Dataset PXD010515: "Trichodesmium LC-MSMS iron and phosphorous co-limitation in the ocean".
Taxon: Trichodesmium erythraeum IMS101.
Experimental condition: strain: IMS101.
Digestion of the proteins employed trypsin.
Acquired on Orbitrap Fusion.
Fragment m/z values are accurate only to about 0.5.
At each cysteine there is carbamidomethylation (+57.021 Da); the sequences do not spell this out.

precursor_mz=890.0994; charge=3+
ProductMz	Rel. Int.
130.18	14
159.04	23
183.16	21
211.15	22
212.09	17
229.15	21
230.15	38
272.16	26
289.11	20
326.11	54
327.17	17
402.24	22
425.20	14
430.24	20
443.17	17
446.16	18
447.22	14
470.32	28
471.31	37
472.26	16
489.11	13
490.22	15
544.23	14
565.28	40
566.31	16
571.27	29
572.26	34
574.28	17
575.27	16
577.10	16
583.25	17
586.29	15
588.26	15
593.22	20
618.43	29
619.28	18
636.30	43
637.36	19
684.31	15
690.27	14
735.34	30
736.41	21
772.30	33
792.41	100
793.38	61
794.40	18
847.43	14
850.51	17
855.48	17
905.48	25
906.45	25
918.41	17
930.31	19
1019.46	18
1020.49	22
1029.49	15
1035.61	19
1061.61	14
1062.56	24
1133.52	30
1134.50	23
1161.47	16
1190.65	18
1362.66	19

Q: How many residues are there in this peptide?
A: 23 amino acid residues.

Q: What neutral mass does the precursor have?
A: 2667.276 Da; that is (m/z − 1.00728) times 3.

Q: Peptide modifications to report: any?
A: No modifications to list.

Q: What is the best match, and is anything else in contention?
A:
#1 TQTDFPIDWAMTQNNLGVAYINR	0.99

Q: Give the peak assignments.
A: 289.11 y(2), 402.24 y(3), 565.28 y(4), 636.30 y(5), 735.34 y(6), 792.41 y(7), 905.48 y(8), 1019.46 y(9), 1133.52 y(10), 1362.66 y(12), 230.15 b(2), 446.16 b(4), 593.22 b(5), 690.27 b(6), 918.41 b(8), 1190.65 b(21)++, 1029.49 y(18)-H2O++, 159.04 immonium W, 566.31 y(4) isotope, 637.36 y(5) isotope, 793.38 y(7) isotope, 1134.50 y(10) isotope

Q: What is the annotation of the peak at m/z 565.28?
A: At m/z 565.28 the ion is y(4), which denotes the last 4 residues (YINR), charge 1+.

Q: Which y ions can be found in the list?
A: y2, y3, y4, y5, y6, y7, y8, y9, y10 and y12.

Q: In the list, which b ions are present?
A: b2, b4, b5, b6, b8 and b21.

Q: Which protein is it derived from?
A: TPR repeat (Tery_2481, Q111Y5), residues 695 to 717.